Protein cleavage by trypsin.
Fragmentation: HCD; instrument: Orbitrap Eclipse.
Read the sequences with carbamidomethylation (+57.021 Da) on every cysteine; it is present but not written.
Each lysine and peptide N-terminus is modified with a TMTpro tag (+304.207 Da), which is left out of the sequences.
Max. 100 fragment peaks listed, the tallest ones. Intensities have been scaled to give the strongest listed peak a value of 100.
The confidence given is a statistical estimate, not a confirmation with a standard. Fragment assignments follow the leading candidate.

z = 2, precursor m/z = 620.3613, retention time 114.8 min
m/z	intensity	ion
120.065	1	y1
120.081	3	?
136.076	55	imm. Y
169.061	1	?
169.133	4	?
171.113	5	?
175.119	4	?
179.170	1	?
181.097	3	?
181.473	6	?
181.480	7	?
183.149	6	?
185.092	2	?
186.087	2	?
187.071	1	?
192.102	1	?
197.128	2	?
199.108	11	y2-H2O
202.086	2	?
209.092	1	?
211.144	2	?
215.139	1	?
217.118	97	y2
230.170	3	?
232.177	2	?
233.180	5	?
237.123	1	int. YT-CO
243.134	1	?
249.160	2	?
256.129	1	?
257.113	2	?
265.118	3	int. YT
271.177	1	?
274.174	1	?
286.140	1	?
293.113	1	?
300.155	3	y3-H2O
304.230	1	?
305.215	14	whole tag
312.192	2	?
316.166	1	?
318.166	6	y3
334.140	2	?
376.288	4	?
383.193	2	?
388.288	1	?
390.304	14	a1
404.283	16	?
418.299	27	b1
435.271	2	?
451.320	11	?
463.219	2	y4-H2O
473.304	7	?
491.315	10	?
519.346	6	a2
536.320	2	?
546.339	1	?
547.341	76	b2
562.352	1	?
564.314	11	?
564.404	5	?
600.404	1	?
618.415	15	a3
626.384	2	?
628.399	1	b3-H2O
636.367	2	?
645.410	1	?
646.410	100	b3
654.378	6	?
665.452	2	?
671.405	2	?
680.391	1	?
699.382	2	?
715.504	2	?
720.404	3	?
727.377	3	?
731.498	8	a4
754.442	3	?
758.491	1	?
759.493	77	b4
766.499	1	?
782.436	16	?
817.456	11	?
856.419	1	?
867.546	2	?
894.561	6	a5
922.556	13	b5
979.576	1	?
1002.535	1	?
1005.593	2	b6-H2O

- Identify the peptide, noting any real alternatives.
  IEVLYTPT
ID confidence: high

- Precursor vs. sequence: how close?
  Error in ppm: -0.2 (calculated m/z 620.3614).

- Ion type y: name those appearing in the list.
  y1, y2 and y3.